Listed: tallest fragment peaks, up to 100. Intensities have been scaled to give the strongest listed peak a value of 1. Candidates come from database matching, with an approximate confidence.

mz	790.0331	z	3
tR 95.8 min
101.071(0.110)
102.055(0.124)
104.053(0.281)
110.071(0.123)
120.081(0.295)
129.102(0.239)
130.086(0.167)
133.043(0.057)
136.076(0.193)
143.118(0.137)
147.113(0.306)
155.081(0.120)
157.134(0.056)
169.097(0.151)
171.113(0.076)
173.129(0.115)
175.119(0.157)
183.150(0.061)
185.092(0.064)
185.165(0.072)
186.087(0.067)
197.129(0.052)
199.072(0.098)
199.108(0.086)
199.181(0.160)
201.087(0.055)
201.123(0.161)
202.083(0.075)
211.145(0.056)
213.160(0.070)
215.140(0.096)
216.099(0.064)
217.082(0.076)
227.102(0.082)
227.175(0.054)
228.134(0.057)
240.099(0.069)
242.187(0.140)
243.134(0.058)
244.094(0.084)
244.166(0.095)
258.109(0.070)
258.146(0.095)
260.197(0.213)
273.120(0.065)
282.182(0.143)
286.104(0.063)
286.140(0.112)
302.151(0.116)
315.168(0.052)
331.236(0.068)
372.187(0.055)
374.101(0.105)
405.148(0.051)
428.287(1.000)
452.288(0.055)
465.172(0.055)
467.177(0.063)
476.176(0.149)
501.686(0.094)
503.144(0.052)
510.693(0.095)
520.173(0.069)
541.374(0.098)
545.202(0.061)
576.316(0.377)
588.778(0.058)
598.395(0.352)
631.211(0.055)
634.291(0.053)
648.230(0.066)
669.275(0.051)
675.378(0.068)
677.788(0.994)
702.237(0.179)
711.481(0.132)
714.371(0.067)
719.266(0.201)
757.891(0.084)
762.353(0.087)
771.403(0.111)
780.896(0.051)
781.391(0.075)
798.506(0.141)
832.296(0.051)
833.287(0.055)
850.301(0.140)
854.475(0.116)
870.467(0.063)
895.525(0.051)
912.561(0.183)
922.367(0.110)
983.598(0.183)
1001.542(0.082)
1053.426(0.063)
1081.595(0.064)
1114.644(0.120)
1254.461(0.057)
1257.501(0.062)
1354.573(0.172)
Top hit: QDM(+15.99)EQAMTSSEMANSLGLPALK (0.99)
Chemical formula: C96H162N26O37S3
Calculated monoisotopic mass: 2367.0756 Da
Precursor error: +0.8 ppm
Source protein: ADP-ribosylation factor-like protein 1 (ARL1, P40616)
Neutral mass: 2367.077 Da
Fragment ions: y1 147.113; y2 260.197; y3 331.236; y4 428.287; y5 541.374; y6 598.395; y7 711.481; y8 798.506; y9 912.561; y10 983.598; y11 1114.644; b2 244.094; b4 520.173; b5 648.230; b6 719.266; b7 850.301; b11 1254.461; y1-H2O 129.102; y1-NH3 130.086; y2-H2O 242.187; y9-NH3 895.525; b3-NH3 374.101; b4-NH3 503.144; b5-NH3 631.211; b6-NH3 702.237; b7-H2O 832.296; b7-NH3 833.287; a1 101.071; a2 216.099; int(SLG) 258.146; int(ANS) 273.120; int(LPA) 282.182; int(NSL) 315.168; int(NSLG) 372.187; int(M(+15.99)EQ) 405.148; E immonium 102.055; M immonium 104.053

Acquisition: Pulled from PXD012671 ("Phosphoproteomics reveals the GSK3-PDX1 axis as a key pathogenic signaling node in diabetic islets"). Species listed for the study: Homo sapiens and Mus musculus. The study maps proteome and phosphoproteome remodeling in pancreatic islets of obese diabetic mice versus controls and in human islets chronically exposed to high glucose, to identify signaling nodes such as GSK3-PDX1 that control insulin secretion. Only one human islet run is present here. Sample conditions: material: pancreatic islets. Protein cleavage by trypsin. Fragmentation was carried out by HCD, with Q Exactive as the instrument.